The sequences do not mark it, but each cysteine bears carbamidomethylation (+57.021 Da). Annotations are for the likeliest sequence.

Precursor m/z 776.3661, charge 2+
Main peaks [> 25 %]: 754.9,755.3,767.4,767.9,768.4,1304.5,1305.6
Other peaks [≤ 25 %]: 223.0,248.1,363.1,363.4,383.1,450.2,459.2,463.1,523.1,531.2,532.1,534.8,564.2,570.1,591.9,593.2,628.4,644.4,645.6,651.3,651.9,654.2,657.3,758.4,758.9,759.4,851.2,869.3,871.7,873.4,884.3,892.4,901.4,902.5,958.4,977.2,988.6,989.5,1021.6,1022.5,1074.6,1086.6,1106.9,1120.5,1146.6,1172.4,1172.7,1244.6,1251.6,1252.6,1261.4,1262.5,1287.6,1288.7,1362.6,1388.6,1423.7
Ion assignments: 755.3 (b6-NH3); 1304.5 (b11); 1305.6 (b11 isotope); 767.4 (p-H2O^2); 248.1 (y2); 651.3 (y6); 1287.6 (b11-NH3); 531.2 (b4); 901.4 (b7); 1021.6 (y9); 644.4 (b5); 1288.7 (b11-NH3 isotope); 1388.6 (b12-NH3); 884.3 (b7-NH3); 564.2 (y5); 1251.6 (y11); 450.2 (y4); 873.4 (a7); 902.5 (b7 isotope); 1022.5 (y9 isotope); 532.1 (b4 isotope); 363.1 (y3)
Peptide candidates:
1. [+43.0058]-TRTELQESNSDTK (85%)
2. something unlisted (15%)
Chemical formula: C60H102N20O28; Monoisotopic mass: 1550.7172 Da; Bond coverage: 8 of 12; Protein match: DNA-directed RNA polymerase subunit beta' (rpoC, A0A1E7YXM4); Residues: 201-213

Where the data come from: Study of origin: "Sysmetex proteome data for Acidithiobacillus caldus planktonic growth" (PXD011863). The material is from Acidithiobacillus caldus. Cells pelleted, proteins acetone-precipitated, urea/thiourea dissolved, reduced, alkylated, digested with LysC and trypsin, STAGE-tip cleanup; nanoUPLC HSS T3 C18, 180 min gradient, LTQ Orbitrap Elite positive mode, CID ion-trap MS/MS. Experimental condition: material: planktonic cells. Cleaved with trypsin. The mass spectrometer was LTQ Orbitrap Elite. Low-resolution MS/MS; allow 0.5 m/z on fragment masses.